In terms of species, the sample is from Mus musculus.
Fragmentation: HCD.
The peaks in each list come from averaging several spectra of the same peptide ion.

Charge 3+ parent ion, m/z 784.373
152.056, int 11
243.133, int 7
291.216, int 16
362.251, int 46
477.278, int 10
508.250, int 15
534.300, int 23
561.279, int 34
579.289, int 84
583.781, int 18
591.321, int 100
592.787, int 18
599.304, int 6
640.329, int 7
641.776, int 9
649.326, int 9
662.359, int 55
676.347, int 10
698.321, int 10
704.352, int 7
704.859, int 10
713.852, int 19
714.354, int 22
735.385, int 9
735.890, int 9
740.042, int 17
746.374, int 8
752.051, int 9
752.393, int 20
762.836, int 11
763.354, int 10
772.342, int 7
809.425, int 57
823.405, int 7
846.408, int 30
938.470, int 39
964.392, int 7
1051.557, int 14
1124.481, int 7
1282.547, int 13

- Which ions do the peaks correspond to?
  243.133 internal-LE
291.216 y1
362.251 y2
477.278 y3
508.250 b3
534.300 y4
561.279 b4-H2O
579.289 b4
591.321 y5
599.304 internal-PTGTLE
662.359 y6
676.347 b5
809.425 y7
846.408 b7-H3PO4
938.470 y8
1051.557 y9
1124.481 b9-H2O
1282.547 b11-H2O

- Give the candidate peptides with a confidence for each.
  (+144.10)-EFSAPST(+79.97)PTGTLEFAGGDAK(+144.10) (0.85); (+144.10)-EFSAPS(+79.97)TPTGTLEFAGGDAK(+144.10) (0.15)
Too few site-determining ions to place the modification firmly.

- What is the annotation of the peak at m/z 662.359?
  m/z 662.359, ion y6, the last 6 residues (AGGDAK), charge 1+.